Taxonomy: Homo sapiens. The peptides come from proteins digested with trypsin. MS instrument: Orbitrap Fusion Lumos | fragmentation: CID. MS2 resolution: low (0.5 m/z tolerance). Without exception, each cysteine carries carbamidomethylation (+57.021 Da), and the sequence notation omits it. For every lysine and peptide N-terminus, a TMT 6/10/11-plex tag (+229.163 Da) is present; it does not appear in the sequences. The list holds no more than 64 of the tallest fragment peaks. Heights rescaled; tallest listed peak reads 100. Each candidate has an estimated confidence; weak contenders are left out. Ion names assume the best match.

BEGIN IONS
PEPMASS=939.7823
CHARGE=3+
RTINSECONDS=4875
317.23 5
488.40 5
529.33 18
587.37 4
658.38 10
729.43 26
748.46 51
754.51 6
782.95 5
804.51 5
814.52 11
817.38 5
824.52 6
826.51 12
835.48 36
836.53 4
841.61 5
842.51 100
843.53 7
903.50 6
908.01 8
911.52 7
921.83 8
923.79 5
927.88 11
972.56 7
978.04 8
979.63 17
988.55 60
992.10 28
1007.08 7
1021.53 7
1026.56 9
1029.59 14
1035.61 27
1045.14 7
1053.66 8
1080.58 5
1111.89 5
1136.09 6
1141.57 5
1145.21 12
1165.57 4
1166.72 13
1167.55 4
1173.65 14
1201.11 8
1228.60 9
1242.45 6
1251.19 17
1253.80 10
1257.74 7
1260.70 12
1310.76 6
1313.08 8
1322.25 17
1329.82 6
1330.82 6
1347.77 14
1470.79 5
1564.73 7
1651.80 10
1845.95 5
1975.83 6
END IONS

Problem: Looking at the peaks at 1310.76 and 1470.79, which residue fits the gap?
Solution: The gap equals 160.03 and corresponds to cysteine (C) with carbamidomethylation, which has a residue mass of 160.03.

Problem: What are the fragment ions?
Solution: y4 (488.40); y6 +PY (748.46); y7 +S (835.48); y8 +H (972.56); y9 +G (1029.59); y11 +GS (1173.65); y11++ (587.37); y12 +S (1260.70); y13 +S (1347.77); y14++ +C (754.51); y15 +G (1564.73); y15++ (782.95); y16 +S (1651.80); y16++ (826.51); y20 (1975.83); y20++ (988.55); y21++ +L (1045.14); y22++ +A (1080.58); y23++ +E (1145.21); y25++ +PD (1251.19); b1 +S (317.23); b3 +PD (529.33); b4 +E (658.38); b5 +A (729.43); b6 +L (842.51); b9 +PGG (1053.66); b10 +L (1166.72); b11 +S (1253.80); b12 +G (1310.76); b13 +C (1470.79); b18 (1845.95); b18++ (923.79); b19++ +H (992.10); b22++ +SPY (1165.57); b23++ +A (1201.11); b24++ +L (1257.74); b25++ +E (1322.25); y20-H2O++ (979.63); y23-H2O++ (1136.09); b6-H2O (824.52); b20-H2O++ (1026.56); b25-H2O++ (1313.08); b9-H2O or b20++ (1035.61); y7 isotope (836.53); b6 isotope (843.53); b10 isotope (1167.55)

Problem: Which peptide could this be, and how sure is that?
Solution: SPDEALPGGLSGCSSGSGHSPYALER (confident, 99%)